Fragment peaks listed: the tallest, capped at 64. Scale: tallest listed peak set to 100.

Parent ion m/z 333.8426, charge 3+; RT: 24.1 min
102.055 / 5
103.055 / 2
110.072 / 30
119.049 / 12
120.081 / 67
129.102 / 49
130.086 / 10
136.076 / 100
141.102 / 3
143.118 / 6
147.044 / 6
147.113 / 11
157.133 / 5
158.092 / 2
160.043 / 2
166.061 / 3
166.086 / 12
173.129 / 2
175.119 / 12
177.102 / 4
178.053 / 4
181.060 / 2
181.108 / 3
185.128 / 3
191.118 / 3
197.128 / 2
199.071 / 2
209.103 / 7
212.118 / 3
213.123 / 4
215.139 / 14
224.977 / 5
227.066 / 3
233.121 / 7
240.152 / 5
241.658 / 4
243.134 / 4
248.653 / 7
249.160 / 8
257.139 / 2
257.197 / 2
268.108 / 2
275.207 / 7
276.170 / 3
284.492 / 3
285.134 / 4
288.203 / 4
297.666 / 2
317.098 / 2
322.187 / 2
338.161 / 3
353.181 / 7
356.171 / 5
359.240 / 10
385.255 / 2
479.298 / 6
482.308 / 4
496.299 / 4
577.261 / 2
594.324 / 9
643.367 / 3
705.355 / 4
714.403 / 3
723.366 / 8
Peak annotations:
| m/z | ion |
|---|---|
| 102.06 | imm E |
| 120.08 | imm F |
| 129.10 | y1-H2O |
| 130.09 | y1-NH3 |
| 136.08 | imm Y |
| 147.11 | y1 |
| 215.14 | internal LE-CO |
| 240.15 | y4++ |
| 243.13 | internal LE |
| 249.16 | a2 |
| 257.20 | y2-H2O |
| 275.21 | y2 |
| 276.17 | internal FK |
| 297.67 | y5++ |
| 353.18 | y6-H2O++ |
| 479.30 | y4 |
| 594.32 | y5 |
| 705.36 | y6-H2O |
| 723.37 | y6 |
Peptide matches:
- YLEDGFKK (confident, 99%)
Modifications: none; Share of listed intensity explained: 60%; Protein: Arginine kinase (A0A1I8GDQ9); Species: Macrostomum lignano; Precursor neutral mass: 998.506 Da

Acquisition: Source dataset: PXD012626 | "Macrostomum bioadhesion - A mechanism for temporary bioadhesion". Organism: Macrostomum lignano. Sample conditions: strain: DV1; material: adhesive footprints. enzyme=trypsin. Run on Q Exactive, fragmented with HCD.